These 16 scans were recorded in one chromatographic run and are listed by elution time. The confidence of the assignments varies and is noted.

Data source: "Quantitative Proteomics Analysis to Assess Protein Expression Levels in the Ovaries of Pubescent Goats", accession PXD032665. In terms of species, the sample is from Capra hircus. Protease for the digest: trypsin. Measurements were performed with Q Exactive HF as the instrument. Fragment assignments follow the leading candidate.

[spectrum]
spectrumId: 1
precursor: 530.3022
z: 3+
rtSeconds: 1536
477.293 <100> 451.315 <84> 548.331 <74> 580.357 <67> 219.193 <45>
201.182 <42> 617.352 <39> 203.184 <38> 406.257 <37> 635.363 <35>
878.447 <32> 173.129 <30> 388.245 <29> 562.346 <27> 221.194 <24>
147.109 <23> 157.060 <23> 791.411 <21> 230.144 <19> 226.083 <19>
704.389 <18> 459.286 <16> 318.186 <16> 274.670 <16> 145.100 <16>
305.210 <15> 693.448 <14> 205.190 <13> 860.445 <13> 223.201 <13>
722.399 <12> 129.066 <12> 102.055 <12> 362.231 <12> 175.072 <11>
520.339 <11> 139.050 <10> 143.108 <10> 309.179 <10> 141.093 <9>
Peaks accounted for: 477.293 [b2], 451.315 [y1], 548.331 [b3], 580.357 [y2], 617.352 [b4-H2O], 406.257 [b1], 635.363 [b4], 878.447 [b7-H2O], 562.346 [y2-H2O], 157.060 [int SS-H2O], 791.411 [b6-H2O], 704.389 [b5-H2O], 459.286 [b2-H2O], 305.210 [tag ion], 693.448 [y3], 722.399 [b5], 102.055 [imm. E], 175.072 [int SS], 520.339 [a3]
Matches:
- (itraq8)-TAASSSSLEK(itraq8) [0.99]
Matched intensity: 61%
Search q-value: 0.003
Termini: one end was not made by the enzyme

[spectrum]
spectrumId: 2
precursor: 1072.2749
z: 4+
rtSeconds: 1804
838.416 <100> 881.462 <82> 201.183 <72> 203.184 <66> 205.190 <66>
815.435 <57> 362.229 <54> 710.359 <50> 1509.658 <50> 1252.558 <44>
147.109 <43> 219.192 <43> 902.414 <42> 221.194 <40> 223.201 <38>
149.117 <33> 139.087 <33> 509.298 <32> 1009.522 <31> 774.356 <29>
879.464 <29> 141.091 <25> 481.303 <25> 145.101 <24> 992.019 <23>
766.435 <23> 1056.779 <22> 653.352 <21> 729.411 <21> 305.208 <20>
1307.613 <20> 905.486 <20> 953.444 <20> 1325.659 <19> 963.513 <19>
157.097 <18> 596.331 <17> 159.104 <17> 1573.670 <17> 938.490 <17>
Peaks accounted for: no assignments
Matches: unidentified

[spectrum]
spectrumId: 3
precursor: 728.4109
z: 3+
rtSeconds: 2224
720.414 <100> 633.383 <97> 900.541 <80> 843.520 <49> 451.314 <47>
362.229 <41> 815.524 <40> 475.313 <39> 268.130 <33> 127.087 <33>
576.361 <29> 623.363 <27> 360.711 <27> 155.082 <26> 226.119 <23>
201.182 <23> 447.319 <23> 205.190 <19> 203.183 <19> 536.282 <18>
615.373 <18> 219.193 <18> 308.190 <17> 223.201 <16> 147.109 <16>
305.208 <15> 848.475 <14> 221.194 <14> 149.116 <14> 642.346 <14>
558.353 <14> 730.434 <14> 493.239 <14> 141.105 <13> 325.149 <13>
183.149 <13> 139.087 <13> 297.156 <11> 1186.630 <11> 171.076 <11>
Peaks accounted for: 720.414 [y4], 633.383 [b4], 900.541 [b7], 843.520 [b6], 451.314 [y1], 362.229 [b1], 815.524 [a6], 475.313 [b2], 268.130 [int GPP(ox)], 127.087 [int GP-CO], 576.361 [b3], 623.363 [y3], 360.711 [y4++], 155.082 [int GP], 226.119 [int GPA], 447.319 [a2], 615.373 [b4-H2O], 848.475 [y6], 642.346 [y11++], 558.353 [b3-H2O], 730.434 [b5], 493.239 [int PP(ox)GPAG], 325.149 [int GPP(ox)G], 297.156 [int PAGA], 1186.630 [y10], 171.076 [int P(ox)G]
Matches:
- (itraq8)-GLTGPIGPP(ox)GPAGAPGDK(itraq8) [0.65]

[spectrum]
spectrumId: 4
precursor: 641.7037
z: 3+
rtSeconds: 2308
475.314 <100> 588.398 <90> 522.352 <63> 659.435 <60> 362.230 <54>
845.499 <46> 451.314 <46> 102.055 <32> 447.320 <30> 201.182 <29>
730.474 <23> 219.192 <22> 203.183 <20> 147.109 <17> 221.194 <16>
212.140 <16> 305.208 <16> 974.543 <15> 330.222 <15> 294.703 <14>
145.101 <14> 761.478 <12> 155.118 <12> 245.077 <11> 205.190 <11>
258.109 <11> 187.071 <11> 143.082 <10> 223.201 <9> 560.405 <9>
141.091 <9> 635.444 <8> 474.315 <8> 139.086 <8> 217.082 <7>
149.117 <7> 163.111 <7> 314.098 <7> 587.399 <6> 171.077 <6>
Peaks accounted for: 475.314 [b2], 588.398 [b3], 522.352 [y2], 659.435 [b4], 362.230 [b1], 845.499 [b6], 451.314 [y1], 102.055 [imm. E], 447.320 [a2], 730.474 [b5], 305.208 [tag ion], 974.543 [b7], 761.478 [y5], 245.077 [int DE], 258.109 [int AAD], 187.071 [int AD], 143.082 [int AA], 560.405 [a3], 635.444 [y3], 217.082 [int ES]
Matches:
- (itraq8)-GILAADESTGS(-h2o)IAK(itraq8) [0.75]
- (itraq8)-GILAADEST(-h2o)GSIAK(itraq8) [0.05]
Organism: Capra hircus

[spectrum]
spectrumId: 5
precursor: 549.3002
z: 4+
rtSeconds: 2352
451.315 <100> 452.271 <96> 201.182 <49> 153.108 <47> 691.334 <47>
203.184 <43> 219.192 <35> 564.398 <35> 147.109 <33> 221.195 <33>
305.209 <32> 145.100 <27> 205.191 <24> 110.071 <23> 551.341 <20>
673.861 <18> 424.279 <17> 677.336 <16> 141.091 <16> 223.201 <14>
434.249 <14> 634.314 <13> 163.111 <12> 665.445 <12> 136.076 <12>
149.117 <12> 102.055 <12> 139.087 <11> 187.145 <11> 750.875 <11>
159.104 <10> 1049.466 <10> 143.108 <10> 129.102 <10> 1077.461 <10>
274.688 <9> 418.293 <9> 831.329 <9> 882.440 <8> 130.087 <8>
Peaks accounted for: 451.315 [y1], 452.271 [b1], 691.334 [b9++], 564.398 [y2], 305.209 [tag ion], 551.341 [b2], 424.279 [a1], 634.314 [b8++], 665.445 [y3], 102.055 [imm. E], 882.440 [b5]
Matches:
- (itraq8)-FVSEDDRNNFTLK(itraq8) at M+1 [0.99]
Matched intensity: 42%
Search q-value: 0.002

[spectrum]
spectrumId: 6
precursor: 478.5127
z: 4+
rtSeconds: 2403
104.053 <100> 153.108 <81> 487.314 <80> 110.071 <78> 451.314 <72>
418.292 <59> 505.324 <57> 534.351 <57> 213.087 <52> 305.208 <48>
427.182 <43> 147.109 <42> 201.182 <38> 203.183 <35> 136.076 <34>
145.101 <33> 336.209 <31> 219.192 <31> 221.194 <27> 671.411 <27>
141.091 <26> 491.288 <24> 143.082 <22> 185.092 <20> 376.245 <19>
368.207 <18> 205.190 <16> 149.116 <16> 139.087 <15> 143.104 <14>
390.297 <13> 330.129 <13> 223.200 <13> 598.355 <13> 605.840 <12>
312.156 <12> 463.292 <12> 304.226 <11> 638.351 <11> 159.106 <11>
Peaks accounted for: 104.053 [imm. M], 487.314 [b2-H2O], 110.071 [imm. H], 451.314 [y1], 418.292 [b1], 505.324 [b2], 534.351 [y2-CH4SO], 305.208 [tag ion], 427.182 [int PDVD], 336.209 [y3-CH4SO++], 671.411 [y3-CH4SO], 368.207 [y3++], 390.297 [a1], 330.129 [int DVD], 312.156 [int PDV]
Matches:
- (itraq8)-ISMPDVDLHM(ox)K(itraq8) at M+1 [0.99]
Matched intensity: 53%
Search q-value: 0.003

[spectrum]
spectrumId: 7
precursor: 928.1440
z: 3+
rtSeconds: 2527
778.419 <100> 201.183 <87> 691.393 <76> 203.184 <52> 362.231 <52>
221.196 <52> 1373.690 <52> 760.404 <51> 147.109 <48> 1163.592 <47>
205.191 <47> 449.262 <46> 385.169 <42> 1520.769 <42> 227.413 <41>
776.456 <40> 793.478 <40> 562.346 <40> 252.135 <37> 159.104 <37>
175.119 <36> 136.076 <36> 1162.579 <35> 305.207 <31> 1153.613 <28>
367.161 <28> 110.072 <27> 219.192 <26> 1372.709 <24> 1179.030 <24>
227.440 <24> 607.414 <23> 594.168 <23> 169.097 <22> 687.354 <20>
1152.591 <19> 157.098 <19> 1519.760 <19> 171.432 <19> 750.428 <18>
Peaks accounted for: 778.419 [b5], 691.393 [b4], 362.231 [b1], 760.404 [b5-H2O], 1163.592 [b9 M+1], 449.262 [b2], 385.169 [int ESPA], 1520.769 [y10 M+1], 776.456 [y4-NH3], 793.478 [y4], 562.346 [b3], 175.119 [y1], 136.076 [imm. Y], 1162.579 [b9], 607.414 [y2], 169.097 [int PA], 1519.760 [y10], 750.428 [a5]
Matches:
- (itraq8)-GSLESPATDVFGYTEEGEK(itraq8)R at M+2 [0.99]
Matched intensity: 50%
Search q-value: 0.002

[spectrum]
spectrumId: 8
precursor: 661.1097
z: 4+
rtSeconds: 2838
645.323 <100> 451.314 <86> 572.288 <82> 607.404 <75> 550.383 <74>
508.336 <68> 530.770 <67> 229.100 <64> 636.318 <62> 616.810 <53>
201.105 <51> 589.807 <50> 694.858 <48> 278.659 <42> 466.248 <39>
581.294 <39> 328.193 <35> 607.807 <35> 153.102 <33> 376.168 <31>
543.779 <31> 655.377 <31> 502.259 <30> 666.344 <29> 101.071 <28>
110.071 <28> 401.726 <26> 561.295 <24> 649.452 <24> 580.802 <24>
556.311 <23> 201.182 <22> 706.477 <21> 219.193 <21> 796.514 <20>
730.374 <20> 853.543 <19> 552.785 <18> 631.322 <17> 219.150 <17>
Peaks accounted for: 645.323 [b8++], 451.314 [y1], 572.288 [b7-H2O++], 550.383 [y2], 530.770 [b6++], 229.100 [int PM], 636.318 [b8-H2O++], 201.105 [int PM-CO], 694.858 [b9++], 278.659 [b2++], 466.248 [b5++], 581.294 [b7++], 328.193 [b3++], 376.168 [int PMF], 655.377 [b3], 101.071 [imm. Q], 110.071 [imm. H], 401.726 [b4++], 649.452 [y3], 556.311 [b2], 796.514 [y4], 730.374 [b10++]
Matches:
- (itraq8)-GH(cam)VFEETQVAGTPMFVVK(itraq8) [0.75]

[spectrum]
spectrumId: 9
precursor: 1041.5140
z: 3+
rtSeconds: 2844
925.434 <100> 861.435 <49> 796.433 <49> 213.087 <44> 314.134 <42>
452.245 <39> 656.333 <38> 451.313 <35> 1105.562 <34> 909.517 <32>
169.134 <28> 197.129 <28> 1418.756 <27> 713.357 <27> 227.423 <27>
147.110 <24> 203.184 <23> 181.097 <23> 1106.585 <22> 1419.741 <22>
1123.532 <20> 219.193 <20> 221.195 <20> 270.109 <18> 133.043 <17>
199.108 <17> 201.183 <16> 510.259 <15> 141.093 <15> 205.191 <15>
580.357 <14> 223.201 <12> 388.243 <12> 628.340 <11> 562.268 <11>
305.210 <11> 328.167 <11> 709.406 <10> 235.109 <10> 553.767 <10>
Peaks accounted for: 925.434 [b6], 861.435 [b6-CH4SO], 796.433 [y4], 213.087 [int PD], 314.134 [int DPT], 452.245 [b1], 656.333 [b3], 451.313 [y1], 909.517 [y5], 169.134 [int VP-CO], 197.129 [int VP], 1418.756 [y10], 713.357 [b4], 181.097 [int PT-H2O], 1123.532 [b8], 270.109 [int GPD], 133.043 [imm. C(cam)], 199.108 [int PT], 580.357 [y2], 628.340 [a3], 305.210 [tag ion]
Matches:
- (itraq8)-M(ox)GFGPDPTFSSC(cam)VPDTPVISEEK(itraq8) at M+1 [0.99]
Matched intensity: 67%
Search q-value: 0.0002

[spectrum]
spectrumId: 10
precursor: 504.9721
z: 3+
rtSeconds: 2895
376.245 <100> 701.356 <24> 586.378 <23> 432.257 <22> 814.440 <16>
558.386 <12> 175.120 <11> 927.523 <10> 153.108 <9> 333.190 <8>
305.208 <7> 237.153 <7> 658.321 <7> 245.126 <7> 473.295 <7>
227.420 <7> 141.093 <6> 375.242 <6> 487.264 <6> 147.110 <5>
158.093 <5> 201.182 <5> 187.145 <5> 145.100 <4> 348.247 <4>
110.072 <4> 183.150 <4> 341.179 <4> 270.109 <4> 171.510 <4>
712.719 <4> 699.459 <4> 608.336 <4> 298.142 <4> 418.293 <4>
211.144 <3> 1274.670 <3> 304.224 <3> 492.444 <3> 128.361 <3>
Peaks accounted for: 376.245 [b1], 701.356 [y7], 586.378 [b3], 432.257 [y4], 814.440 [y8], 558.386 [a3], 175.120 [y1], 927.523 [y9], 333.190 [y3], 245.126 [y2-NH3], 473.295 [b2], 158.093 [y1-NH3], 183.150 [int PI-CO], 270.109 [int AT(-h2o)D], 699.459 [b4], 211.144 [int PI]
Matches:
- (itraq8)-APILIAT(-h2o)DVASR [0.55]
- (itraq8)-APILIATD(-h2o)VASR [0.30]

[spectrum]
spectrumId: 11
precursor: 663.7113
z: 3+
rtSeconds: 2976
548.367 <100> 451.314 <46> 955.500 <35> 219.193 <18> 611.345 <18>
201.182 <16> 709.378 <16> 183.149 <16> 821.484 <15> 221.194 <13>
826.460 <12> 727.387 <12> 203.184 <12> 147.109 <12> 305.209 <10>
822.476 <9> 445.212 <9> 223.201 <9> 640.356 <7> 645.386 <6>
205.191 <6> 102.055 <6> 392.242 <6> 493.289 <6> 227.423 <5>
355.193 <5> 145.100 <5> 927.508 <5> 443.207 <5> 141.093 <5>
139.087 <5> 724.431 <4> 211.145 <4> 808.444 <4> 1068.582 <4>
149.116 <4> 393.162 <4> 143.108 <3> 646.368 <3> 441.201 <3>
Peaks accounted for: 451.314 [y1], 955.500 [b6], 611.345 [y2], 709.378 [b4-H2O], 821.484 [y4], 826.460 [b5], 727.387 [b4], 305.209 [tag ion], 640.356 [b3], 102.055 [imm. E], 392.242 [b1], 493.289 [b2], 927.508 [a6], 724.431 [y3], 808.444 [b5-H2O], 1068.582 [b7]
Matches:
- (itraq8)-STFSVEIVPIC(cam)K(itraq8) at M+1 [0.99]
Matched intensity: 42%
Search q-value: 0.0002

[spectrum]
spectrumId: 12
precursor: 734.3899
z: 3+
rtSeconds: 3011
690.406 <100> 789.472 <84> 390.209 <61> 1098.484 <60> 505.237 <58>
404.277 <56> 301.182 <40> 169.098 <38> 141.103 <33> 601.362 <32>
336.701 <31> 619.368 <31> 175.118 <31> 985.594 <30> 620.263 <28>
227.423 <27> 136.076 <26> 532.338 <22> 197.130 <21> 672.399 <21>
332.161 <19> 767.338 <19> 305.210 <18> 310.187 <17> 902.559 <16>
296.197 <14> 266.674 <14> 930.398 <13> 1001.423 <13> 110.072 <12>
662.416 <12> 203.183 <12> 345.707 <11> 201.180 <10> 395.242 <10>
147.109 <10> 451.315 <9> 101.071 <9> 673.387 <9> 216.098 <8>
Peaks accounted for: 690.406 [b4], 789.472 [b5], 390.209 [y3], 1098.484 [y9], 505.237 [y4], 404.277 [b1], 169.098 [int PA], 141.103 [int PA-CO], 601.362 [b3-H2O], 619.368 [b3], 175.118 [y1], 985.594 [b7-H2O], 620.263 [y5], 136.076 [imm. Y], 532.338 [b2], 197.130 [int VP], 672.399 [b4-H2O], 332.161 [int PAY], 767.338 [y6], 305.210 [tag ion], 902.559 [b6], 930.398 [y7], 1001.423 [y8], 662.416 [a4], 101.071 [imm. Q], 673.387 [b4-NH3], 216.098 [int QS]
Matches:
- (itraq8)-VQSAVITVPAYFN(deam)DSQR at M+1 [0.90]
Matched intensity: 80%

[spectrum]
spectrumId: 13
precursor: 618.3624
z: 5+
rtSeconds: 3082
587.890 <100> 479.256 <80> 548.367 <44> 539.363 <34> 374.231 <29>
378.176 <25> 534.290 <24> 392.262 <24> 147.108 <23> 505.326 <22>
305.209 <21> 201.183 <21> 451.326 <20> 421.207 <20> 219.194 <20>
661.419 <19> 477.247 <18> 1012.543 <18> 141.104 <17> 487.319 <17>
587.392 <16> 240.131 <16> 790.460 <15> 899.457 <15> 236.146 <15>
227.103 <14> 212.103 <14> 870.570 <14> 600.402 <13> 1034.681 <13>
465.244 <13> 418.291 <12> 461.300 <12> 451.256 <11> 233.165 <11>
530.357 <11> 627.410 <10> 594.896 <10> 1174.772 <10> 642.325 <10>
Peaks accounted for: 587.890 [y5++], 479.256 [b1], 548.367 [y2], 539.363 [y4++], 534.290 [int PPPEL], 392.262 [y5+++], 305.209 [tag ion], 421.207 [int PPPE], 661.419 [y6++], 1012.543 [b6], 899.457 [b5], 227.103 [int PE], 212.103 [int PGG], 530.357 [y2-H2O], 627.410 [int PPK(itraq8)], 1174.772 [y5]
Matches:
- (itraq8)-C(pam)PPPELPGGPSVFIFPPK(itraq8)PK(itraq8) [0.40]

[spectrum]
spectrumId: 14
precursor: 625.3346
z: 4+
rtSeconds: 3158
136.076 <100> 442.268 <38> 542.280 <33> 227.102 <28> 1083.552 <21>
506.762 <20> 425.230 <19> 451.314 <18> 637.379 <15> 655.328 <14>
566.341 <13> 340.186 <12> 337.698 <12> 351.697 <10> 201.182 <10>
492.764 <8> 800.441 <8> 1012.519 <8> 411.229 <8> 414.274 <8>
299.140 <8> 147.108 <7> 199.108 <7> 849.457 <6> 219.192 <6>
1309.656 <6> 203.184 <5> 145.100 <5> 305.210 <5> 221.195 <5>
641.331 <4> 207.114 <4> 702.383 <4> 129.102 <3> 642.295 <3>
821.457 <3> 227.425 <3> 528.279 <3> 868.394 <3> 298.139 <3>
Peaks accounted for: 136.076 [imm. Y], 442.268 [b1], 542.280 [b6++], 227.102 [int PE], 1083.552 [b6], 506.762 [b5++], 425.230 [b4++], 451.314 [y1], 637.379 [y3], 655.328 [b8++], 566.341 [y2], 340.186 [int PEL], 351.697 [b3++], 800.441 [y4], 1012.519 [b5], 414.274 [a1], 199.108 [int PE-CO], 849.457 [b4], 1309.656 [b8], 305.210 [tag ion], 702.383 [b3], 821.457 [a4], 298.139 [int APE]
Matches:
- (itraq8)-HPYFYAPELLYYAN(deam)K(itraq8) [0.99]
Matched intensity: 80%
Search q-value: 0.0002

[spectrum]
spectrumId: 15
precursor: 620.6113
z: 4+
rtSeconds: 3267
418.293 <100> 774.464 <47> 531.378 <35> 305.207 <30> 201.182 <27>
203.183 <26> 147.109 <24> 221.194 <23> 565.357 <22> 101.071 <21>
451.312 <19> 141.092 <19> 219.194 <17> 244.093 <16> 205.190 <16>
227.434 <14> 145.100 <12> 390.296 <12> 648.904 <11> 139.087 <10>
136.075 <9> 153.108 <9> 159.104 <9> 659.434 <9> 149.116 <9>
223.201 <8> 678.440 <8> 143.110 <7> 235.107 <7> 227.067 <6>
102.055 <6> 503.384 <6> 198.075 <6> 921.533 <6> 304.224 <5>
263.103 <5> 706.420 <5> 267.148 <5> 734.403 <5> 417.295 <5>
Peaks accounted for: 418.293 [b1], 774.464 [b4], 531.378 [b2], 565.357 [y2], 101.071 [imm. Q], 451.312 [y1], 244.093 [int QD], 390.296 [a1], 648.904 [y6++], 659.434 [b3], 678.440 [y3], 102.055 [imm. E], 503.384 [a2], 921.533 [b5], 706.420 [y7++]
Matches:
- (itraq8)-LLQDFFN(deam)GK(itraq8)ELNK(itraq8) [0.90]
Matched intensity: 51%

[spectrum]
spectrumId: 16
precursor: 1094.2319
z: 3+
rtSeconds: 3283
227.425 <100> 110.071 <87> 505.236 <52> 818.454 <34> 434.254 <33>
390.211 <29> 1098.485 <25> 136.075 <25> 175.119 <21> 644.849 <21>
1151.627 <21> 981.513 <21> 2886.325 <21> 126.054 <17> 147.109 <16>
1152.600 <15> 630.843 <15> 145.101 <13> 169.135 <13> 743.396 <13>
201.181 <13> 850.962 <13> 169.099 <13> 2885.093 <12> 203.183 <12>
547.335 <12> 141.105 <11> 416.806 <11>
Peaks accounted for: 110.071 [imm. H], 505.236 [y4], 818.454 [b5], 434.254 [b1], 390.211 [y3], 1098.485 [y9], 136.075 [imm. Y], 175.119 [y1], 644.849 [b9++], 1151.627 [b8], 981.513 [b6], 547.335 [b2]
Matches:
- (itraq8)-EIAEAYLGHPVTNAVITVPAYFN(deam)DSQR [0.90]
Matched intensity: 55%